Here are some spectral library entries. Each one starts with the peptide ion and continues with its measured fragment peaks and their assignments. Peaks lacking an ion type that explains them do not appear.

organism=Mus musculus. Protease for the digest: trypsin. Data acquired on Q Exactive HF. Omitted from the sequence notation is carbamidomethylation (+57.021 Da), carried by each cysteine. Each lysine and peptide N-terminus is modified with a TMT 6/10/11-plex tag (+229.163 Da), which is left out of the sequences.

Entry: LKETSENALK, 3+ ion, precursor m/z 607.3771
102.056: 7% (imm E); 230.171: 100% (intact tag); 315.260: 8% (a1); 343.255: 10% (b1); 376.276: 40% (y1);
415.281: 7% (b3++); 489.361: 10% (y2); 630.865: 17% (b7++); 674.445: 6% (y4)
Confidence: 99%

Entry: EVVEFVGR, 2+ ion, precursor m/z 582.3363
102.056: 18% (imm E); 112.087: 23% (imm R-NH3); 120.081: 55% (imm F); 158.093: 37% (y1-NH3); 175.119: 92% (y1);
215.114: 16% (y2-NH3); 229.119: 20% (internal VE); 230.171: 94% (intact tag); 232.140: 10% (y2); 277.119: 9% (internal EF);
314.183: 12% (y3-NH3); 328.187: 12% (internal VVE); 331.220: 19% (a1); 359.213: 44% (b1); 376.187: 11% (internal VEF);
430.287: 10% (a2); 458.281: 42% (b2); 478.278: 29% (y4); 557.351: 42% (b3); 686.394: 100% (b4);
706.388: 11% (y6); 805.462: 29% (y7); 833.463: 25% (b5)
Confidence: 99%

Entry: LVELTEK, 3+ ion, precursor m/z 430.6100
102.056: 22% (imm E); 230.171: 69% (intact tag); 244.158: 5% (y2-H2O++); 315.260: 23% (a1); 343.255: 66% (b1);
376.276: 74% (y1); 414.328: 11% (a2); 442.323: 62% (b2); 487.308: 15% (y2-H2O); 505.319: 48% (y2);
543.372: 22% (a3); 571.366: 100% (b3); 606.367: 23% (y3); 656.454: 4% (a4); 684.451: 10% (b4)
Confidence: 99%

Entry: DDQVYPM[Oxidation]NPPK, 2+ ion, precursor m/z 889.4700
136.076: 8% (imm Y); 230.170: 100% (intact tag); 345.198: 18% (b1); 376.276: 74% (y1); 460.225: 78% (b2);
473.329: 39% (y2); 552.373: 10% (y3-H2O); 560.289: 19% (a3); 570.382: 99% (y3); 588.284: 91% (b3);
659.357: 47% (a4); 684.427: 14% (y4); 687.352: 73% (b4); 822.422: 31% (a5); 850.416: 60% (b5);
857.465: 11% (precursor-CH4SO++); 864.516: 28% (y6-CH4SO); 1144.548: 8% (b8-CH4SO)
Confidence: 99%

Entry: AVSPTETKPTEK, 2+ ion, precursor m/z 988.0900
230.171: 100% (intact tag); 273.213: 19% (a1); 301.208: 44% (b1); 372.281: 17% (a2); 376.276: 23% (y1);
400.276: 34% (b2); 459.313: 10% (a3); 469.298: 4% (b3-H2O); 487.309: 27% (b3); 505.320: 4% (y2);
685.411: 6% (b5); 703.420: 36% (y4); 744.939: 7% (y9++); 786.458: 12% (a6); 788.456: 4% (y10++);
814.454: 7% (b6); 915.503: 4% (b7); 1060.679: 5% (y5); 1161.723: 6% (y6); 1244.768: 4% (a8);
1272.761: 8% (b8); 1488.869: 8% (y9); 1575.905: 4% (y10)
Confidence: 99%